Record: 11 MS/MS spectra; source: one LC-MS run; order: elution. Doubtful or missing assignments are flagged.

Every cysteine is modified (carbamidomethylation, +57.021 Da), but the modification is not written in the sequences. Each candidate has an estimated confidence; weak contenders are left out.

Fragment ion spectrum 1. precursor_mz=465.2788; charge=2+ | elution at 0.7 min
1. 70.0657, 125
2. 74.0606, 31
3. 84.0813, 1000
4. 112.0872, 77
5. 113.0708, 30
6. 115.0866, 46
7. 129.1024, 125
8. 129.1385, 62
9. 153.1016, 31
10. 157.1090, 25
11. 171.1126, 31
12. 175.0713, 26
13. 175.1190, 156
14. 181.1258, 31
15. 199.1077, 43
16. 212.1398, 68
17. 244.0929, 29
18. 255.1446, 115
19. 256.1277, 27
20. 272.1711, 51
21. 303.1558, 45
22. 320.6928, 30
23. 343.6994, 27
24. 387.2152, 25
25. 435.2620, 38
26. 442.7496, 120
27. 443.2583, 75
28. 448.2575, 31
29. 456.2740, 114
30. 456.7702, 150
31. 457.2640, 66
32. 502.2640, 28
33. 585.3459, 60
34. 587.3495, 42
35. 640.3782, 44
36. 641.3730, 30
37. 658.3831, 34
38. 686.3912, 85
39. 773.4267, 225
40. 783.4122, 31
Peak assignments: P immonium = 70.0657, T immonium = 74.0606, K-NH3 immonium = 84.0813, R-NH3 immonium = 112.0872, a1 = 129.1385, y1-H2O = 157.1090, y1 = 175.1190, y2-NH3 = 255.1446, y2 = 272.1711, b7-H2O 2+ = 320.6928, y7 2+ = 343.6994, y8 2+ = 387.2152, precursor-H2O 2+ = 456.2740, precursor-NH3 2+ = 456.7702, y6 = 585.3459, b6 = 587.3495, b7-H2O = 640.3782, b7 = 658.3831, y7 = 686.3912, y8 = 773.4267
Plausible peptides:
1. (me2)-KSTGGKAPR [55%]
2. K(me2)STGGKAPR [35%]

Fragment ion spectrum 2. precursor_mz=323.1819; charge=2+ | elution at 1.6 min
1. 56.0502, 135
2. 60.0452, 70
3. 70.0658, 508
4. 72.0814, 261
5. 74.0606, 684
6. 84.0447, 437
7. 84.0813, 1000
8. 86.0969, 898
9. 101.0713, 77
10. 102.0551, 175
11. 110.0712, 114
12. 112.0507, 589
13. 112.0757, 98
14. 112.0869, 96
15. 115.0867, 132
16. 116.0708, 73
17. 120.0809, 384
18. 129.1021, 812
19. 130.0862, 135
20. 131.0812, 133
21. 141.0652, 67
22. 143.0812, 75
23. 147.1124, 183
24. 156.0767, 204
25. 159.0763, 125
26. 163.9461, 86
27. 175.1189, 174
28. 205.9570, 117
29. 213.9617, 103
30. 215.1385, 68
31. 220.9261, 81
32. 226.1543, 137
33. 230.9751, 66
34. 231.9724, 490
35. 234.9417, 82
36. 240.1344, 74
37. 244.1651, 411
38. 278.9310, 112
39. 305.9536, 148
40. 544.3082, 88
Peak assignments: P immonium = 70.0658, a1 = 74.0606, K-NH3 immonium = 84.0813, y1-H2O = 129.1021, y1-NH3 = 130.0862, a2 = 131.0812, b2-H2O = 141.0652, y1 = 147.1124, b2 = 159.0763, y2-H2O = 226.1543, y2 = 244.1651, y6 = 544.3082
Plausible peptides:
1. TGAATPK [80%]

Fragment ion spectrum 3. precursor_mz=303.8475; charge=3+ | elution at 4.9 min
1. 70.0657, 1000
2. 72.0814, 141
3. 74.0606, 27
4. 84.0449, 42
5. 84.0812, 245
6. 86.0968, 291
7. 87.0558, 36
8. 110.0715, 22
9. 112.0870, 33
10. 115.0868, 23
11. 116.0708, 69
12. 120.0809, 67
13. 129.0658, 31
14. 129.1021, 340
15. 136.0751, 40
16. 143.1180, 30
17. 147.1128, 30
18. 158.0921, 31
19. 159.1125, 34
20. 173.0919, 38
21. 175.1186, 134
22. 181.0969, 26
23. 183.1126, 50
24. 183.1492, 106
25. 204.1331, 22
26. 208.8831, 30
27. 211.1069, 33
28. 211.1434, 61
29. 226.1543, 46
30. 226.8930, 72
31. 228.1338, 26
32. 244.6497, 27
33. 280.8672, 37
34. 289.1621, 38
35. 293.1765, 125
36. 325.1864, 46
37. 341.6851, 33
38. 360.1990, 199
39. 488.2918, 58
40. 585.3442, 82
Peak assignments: P immonium = 70.0657, K-NH3 immonium = 84.0812, L/I immonium = 86.0968, N immonium = 87.0558, R-NH3 immonium = 112.0870, y1-NH3 = 158.0921, y1 = 175.1186, a2 = 183.1492, b2 = 211.1434, PK internal = 226.1543, LN internal = 228.1338, y4 2+ = 244.6497, y2 = 289.1621, y5 2+ = 293.1765, b3 = 325.1864, y6-NH3 2+ = 341.6851, y3 = 360.1990, y4 = 488.2918, y5 = 585.3442
Plausible peptides:
1. PLNPKANR [99%]

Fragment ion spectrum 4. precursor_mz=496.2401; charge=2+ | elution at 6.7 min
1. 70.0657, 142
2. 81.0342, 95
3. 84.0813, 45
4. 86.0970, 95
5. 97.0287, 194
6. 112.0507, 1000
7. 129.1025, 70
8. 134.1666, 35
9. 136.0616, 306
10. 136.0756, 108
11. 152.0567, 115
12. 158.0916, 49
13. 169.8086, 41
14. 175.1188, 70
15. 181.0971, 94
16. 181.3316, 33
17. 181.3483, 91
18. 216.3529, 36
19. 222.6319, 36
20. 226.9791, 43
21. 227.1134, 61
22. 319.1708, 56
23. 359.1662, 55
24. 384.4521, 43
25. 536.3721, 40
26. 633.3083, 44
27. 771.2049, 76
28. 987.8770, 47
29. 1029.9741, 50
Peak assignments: y1-NH3 = 158.0916, y1 = 175.1188, b2-NH3 = 227.1134, y3 = 319.1708, b3 = 359.1662, y5 = 633.3083
Plausible peptides:
1. SRDWQSGR [30%]

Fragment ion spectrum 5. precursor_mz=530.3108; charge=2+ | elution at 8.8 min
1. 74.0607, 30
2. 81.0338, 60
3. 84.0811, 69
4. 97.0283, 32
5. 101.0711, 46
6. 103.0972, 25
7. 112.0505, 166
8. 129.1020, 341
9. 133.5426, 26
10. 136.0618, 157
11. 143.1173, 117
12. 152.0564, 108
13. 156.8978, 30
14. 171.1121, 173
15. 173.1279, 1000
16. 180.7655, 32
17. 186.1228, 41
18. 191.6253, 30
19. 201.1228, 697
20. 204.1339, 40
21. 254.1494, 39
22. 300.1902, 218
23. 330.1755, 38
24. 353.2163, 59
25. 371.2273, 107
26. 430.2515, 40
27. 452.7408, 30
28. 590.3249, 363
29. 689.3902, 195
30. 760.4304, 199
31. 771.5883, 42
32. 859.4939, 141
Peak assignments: a1 = 74.0607, K-NH3 immonium = 84.0811, y1-H2O = 129.1020, VA-CO internal = 143.1173, VA internal = 171.1121, a2 = 173.1279, y2-H2O = 186.1228, b2 = 201.1228, y2 = 204.1339, b3 = 300.1902, SGGK internal = 330.1755, b4-H2O = 353.2163, b4 = 371.2273, y10 2+ = 430.2515, y7 = 590.3249, y8 = 689.3902, y9 = 760.4304, y10 = 859.4939
Plausible peptides:
1. TVVAVGSGGKGK [85%]

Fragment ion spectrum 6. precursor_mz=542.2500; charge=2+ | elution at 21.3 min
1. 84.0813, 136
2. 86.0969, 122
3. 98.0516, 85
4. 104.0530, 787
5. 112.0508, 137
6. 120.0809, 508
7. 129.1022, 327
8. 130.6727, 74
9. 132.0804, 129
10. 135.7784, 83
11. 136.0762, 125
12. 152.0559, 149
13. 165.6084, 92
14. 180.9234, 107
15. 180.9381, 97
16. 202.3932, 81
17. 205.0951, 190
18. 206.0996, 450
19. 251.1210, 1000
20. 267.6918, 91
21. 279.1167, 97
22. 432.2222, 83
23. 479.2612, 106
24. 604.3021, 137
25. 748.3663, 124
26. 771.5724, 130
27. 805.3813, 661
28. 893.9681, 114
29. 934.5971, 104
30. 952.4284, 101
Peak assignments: M immonium = 104.0530, F immonium = 120.0809, FG internal = 205.0951, a2 = 251.1210, b2 = 279.1167, TSSR internal = 432.2222, y6 = 604.3021, y8 = 748.3663, y9 = 805.3813
Plausible peptides:
1. MFGGSGTSSRP [70%]

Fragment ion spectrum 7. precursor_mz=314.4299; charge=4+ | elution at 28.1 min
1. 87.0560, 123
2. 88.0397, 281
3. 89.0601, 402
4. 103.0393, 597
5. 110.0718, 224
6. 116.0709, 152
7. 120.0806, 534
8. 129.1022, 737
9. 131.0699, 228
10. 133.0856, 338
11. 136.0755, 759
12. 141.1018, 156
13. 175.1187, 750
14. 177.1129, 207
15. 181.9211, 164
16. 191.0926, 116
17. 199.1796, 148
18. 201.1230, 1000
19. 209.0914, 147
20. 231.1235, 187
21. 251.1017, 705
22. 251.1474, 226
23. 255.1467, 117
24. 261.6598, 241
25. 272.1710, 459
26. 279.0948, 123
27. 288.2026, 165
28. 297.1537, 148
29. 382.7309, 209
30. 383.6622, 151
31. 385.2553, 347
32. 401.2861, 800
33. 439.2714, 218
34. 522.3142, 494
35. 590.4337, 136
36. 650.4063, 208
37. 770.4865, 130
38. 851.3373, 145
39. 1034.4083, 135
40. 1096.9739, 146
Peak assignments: N immonium = 87.0560, D immonium = 88.0397, H immonium = 110.0718, Y immonium = 136.0755, y1 = 175.1187, y2-NH3 = 255.1467, y4 2+ = 261.6598, y2 = 272.1710, y6 2+ = 382.7309, y3 = 385.2553, y7 2+ = 439.2714, y4 = 522.3142, y5 = 650.4063
Plausible peptides:
1. VDYINKHLPR [99%]

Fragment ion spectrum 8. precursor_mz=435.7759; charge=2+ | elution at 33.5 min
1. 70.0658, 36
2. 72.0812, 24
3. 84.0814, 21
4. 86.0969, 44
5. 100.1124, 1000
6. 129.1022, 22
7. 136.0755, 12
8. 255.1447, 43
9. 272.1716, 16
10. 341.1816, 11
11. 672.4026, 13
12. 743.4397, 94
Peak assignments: P immonium = 70.0658, V immonium = 72.0812, L/I immonium = 86.0969, y2-NH3 = 255.1447, y2 = 272.1716
Plausible peptides:
1. TILAVTRP [20%]
2. TLLAVTRP [20%]

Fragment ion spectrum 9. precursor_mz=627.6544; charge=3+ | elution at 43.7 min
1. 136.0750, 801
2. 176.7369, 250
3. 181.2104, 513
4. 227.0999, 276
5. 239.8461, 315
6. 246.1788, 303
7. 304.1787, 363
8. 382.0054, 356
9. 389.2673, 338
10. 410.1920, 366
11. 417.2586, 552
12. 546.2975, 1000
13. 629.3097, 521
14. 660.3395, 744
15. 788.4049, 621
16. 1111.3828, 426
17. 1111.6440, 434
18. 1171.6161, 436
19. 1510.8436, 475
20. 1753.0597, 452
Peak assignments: Y immonium = 136.0750, y2 = 246.1788, b2 = 304.1787, a3 = 389.2673, b3 = 417.2586, b4 = 546.2975, b5 = 660.3395, b6 = 788.4049
Plausible peptides:
1. RFLENQEQEYVQAVK [90%]

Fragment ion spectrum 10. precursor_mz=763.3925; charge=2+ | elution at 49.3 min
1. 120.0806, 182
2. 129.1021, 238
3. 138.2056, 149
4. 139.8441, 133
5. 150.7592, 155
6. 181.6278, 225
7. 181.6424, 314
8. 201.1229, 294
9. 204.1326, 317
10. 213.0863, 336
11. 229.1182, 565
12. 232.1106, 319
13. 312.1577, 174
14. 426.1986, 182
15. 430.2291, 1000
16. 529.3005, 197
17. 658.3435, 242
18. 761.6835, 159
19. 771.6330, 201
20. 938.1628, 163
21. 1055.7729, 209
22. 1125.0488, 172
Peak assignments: y1-H2O = 129.1021, a2 = 201.1229, y2 = 204.1326, PD internal = 213.0863, b2 = 229.1182, b3-H2O = 312.1577, PDVN internal = 426.1986, y4 = 430.2291, y5 = 529.3005, y6 = 658.3435
Plausible peptides:
1. IDTPDVNIEVPEGK [90%]

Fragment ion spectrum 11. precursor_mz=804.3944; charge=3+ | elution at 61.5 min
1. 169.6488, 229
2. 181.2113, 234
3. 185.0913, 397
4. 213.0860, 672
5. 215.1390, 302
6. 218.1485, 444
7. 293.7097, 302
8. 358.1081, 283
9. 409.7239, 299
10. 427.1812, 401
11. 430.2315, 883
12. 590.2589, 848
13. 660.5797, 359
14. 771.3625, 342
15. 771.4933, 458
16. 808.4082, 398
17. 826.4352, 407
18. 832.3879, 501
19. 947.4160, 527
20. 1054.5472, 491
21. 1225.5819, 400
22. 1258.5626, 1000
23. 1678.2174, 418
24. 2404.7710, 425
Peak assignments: PS internal = 185.0913, PD internal = 213.0860, a2 = 215.1390, y2 = 218.1485, PDVD internal = 427.1812, y4 = 430.2315, y5 = 590.2589, b8-H2O = 808.4082, b8 = 826.4352, y7 = 832.3879, y8 = 947.4160, b10 = 1054.5472, y11 = 1258.5626
Plausible peptides:
1. ELKGPSVDVEVPDVDLECPDAK [90%]

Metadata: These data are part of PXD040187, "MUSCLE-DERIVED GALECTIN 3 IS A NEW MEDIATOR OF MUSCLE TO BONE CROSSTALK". The sample was prepared from Mus musculus. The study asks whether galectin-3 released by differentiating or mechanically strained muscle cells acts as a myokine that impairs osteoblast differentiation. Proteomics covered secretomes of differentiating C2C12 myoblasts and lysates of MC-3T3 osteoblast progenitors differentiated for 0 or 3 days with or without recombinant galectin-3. Cleavage enzyme: trypsin. Recorded on Q Exactive.